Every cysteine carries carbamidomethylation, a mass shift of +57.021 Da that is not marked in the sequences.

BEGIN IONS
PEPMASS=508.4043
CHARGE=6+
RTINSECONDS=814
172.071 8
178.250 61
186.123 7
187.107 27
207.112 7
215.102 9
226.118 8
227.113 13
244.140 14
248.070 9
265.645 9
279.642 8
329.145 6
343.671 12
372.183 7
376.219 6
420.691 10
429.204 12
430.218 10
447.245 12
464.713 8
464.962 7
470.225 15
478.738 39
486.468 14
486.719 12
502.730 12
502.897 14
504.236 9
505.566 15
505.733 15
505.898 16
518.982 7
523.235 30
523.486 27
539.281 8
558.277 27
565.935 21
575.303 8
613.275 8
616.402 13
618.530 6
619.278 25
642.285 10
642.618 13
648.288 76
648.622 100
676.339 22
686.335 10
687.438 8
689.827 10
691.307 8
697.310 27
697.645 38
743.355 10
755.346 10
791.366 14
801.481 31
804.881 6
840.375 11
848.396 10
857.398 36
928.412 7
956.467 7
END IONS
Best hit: SRWQQGNVFSCSVMHEALHN(+0.98)HYTQK 0.98
Modified residues: deamidation on N20
Molecular formula: C131H193N41O40S2
Monoisotopic mass: 3044.3770 Da
Precursor error: +1.7 ppm
Share of listed intensity explained: 67%
Cleavages seen: 18 of 24
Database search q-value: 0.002
Measured neutral mass: 3044.382 Da
Fragment assignments:
* 376.22 = y3
* 539.28 = y4
* 676.34 = y5
* 226.12 = y5^3+
* 791.37 = y6
* 464.71 = y7^2+
* 689.83 = y11^2+
* 755.35 = y12^2+
* 804.88 = y13^2+
* 848.40 = y14^2+
* 565.94 = y14^3+
* 619.28 = y15^3+
* 648.29 = y16^3+
* 697.31 = y17^3+
* 244.14 = b2
* 430.22 = b3
* 558.28 = b4
* 279.64 = b4^2+
* 686.34 = b5
* 343.67 = b5^2+
* 743.36 = b6
* 372.18 = b6^2+
* 857.40 = b7
* 429.20 = b7^2+
* 956.47 = b8
* 478.74 = b8^2+
* 227.11 = b2-17
* 840.38 = b7-17
* 420.69 = b7-17^2+
* 470.23 = b8-17^2+
* 505.57 = prec-17^6+
* 172.07 = int. GN
* 187.11 = int. SV
* 248.07 = int. SC
* 505.73 = prec-17^6+ iso1
* 505.90 = prec-17^6+ iso2
* 648.62 = y16^3+ iso1
* 697.65 = y17^3+ iso1

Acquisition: organism=Homo sapiens. Experimental condition: material: blood plasma IgG; clinical group: healthy control. Proteins were subjected to digestion with trypsin. Mass spectrometer: Orbitrap Fusion Lumos. Fragmentation method: HCD.